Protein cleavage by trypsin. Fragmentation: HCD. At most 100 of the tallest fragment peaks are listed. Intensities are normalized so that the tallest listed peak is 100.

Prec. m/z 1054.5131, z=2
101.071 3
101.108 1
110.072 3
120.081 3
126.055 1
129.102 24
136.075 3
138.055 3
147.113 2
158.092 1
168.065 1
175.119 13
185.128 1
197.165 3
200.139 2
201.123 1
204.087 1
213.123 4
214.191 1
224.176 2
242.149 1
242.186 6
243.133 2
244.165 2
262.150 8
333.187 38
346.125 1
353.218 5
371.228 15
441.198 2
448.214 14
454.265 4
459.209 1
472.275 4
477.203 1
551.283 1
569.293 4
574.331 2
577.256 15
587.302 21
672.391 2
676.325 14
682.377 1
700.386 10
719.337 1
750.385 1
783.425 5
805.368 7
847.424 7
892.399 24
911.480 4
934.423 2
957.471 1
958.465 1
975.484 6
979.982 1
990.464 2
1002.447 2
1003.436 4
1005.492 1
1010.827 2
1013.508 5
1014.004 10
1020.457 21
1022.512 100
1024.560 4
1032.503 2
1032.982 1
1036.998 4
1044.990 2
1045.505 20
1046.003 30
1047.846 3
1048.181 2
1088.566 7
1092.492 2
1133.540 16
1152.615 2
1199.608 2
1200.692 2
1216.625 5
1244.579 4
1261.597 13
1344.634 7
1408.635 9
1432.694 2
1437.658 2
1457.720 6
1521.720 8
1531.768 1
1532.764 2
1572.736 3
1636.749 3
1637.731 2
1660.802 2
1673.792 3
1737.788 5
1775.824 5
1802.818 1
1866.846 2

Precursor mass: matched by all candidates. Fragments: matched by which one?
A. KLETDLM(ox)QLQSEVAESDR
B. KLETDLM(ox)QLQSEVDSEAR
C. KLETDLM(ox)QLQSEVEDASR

C
The number of matched b and y ions is 25 for A, 25 for B and 30 for C.

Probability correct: 99%
Fragment ions: p-CH4SO(2+) 1022.512 | y3 333.187 | p-NH3(2+) 1046.003 | y8 892.399 | y9 1020.457 | b5 587.302 | p-H2O(2+) 1045.505 | y10 1133.540 | y5 577.256 | b3 371.228 | y6 676.325 | y4 448.214 | y11 1261.597 | y1 175.119 | b6 700.386 | y12 1408.635 | y2 262.150 | y13 1521.720 | y7 805.368 | b9 1088.566 | y12-CH4SO 1344.634 | b7 847.424 | b2 242.186 | y13-CH4SO 1457.720 | b8 975.484 | y15 1737.788 | b15 1775.824 | b10 1216.625 | b3-H2O 353.218 | b7-CH4SO 783.425 | y9-NH3 1003.436 | b8-CH4SO 911.480 | b4 472.275 | b5-H2O 569.293 | y11-NH3 1244.579 | b4-H2O 454.265 | b9-CH4SO 1024.560 | y14 1636.749 | immonium Q 101.071 | y15-CH4SO 1673.792 | y14-CH4SO 1572.736 | a6 672.391 | y17(2+) 990.464 | y9-H2O 1002.447 | b14 1660.802 | b12 1432.694 | b2-H2O 224.176 | internal LE 243.133 | y16 1866.846 | y1-NH3 158.092 | b6-H2O 682.377 | internal ETD 346.125 | b13 1531.768 | y17-CH4SO(2+) 958.465 | a1 101.108 | b8-H2O 957.471 | internal LETD 459.209 | a2 214.191 | internal QL 242.149 | internal TDLM(ox) 477.203